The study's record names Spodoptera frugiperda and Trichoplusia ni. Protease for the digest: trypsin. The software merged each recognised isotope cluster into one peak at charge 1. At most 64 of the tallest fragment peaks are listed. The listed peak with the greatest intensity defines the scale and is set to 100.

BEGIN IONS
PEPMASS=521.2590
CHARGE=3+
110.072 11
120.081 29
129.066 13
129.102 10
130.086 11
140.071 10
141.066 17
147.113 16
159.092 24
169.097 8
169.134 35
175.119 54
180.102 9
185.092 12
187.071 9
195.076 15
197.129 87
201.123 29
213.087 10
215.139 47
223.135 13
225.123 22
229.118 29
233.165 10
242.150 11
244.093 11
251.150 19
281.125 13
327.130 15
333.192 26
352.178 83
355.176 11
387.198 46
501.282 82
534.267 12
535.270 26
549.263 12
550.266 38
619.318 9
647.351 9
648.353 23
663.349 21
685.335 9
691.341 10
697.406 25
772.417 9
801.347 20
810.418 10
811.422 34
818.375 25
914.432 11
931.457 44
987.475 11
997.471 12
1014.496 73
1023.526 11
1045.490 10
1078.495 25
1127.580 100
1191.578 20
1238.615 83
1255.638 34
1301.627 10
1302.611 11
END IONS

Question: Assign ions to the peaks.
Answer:
175.119 → y(1)
223.135 → y(3)^2
352.178 → y(5)^2
818.375 → y(6)
931.457 → y(7)
1078.495 → y(8)
1191.578 → y(9)
685.335 → y(5)-H2O
801.347 → y(6)-NH3
914.432 → y(7)-NH3
1014.496 → y(8)-CH4SO
1127.580 → y(9)-CH4SO
1255.638 → y(10)-CH4SO
1301.627 → y(10)-H2O
1302.611 → y(10)-NH3
225.123 → b(2)-H2O
215.139 → a(2)

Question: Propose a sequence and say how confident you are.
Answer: ELQLM(ox)IDEENRR - confident, 99%

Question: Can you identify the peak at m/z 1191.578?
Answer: The peak at m/z 1191.578 is the ion y(9), which here means the last 9 residues (LMIDEENRR), charge 1+.

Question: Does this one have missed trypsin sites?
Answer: Missed after R11; count 1.

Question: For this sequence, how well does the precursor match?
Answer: The error is -0.9 ppm, given a calculated m/z of 521.2595.

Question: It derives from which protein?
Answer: Eukaryotic translation initiation factor 4 gamma 3 isoform X1 (LOC118281452, A0A9R0DKE6, Spodoptera frugiperda), residues 1154 to 1165; number of other genes with the same peptide: 1.